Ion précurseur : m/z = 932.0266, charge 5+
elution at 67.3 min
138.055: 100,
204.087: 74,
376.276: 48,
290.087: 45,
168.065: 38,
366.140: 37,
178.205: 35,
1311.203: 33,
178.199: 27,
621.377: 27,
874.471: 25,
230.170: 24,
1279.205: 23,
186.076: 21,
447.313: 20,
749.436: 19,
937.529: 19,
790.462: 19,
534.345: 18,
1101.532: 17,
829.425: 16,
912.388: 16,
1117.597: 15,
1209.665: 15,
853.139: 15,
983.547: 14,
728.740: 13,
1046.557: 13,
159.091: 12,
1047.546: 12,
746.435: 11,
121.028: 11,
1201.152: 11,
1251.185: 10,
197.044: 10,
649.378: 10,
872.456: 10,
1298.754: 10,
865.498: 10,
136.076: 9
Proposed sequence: unassigned

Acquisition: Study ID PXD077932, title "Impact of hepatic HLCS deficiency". The sample derives from Mus musculus. The sample: run type: fraction series; material: liver; genotype: Hlcs floxed; time: 24 h fasted; tmt mix: eGFP-injected control and iCre-injected Hlcs liver knockout; fraction: 7. The proteins underwent trypsin digestion. Peptides were fragmented with HCD and the spectra were recorded on Orbitrap Fusion Lumos.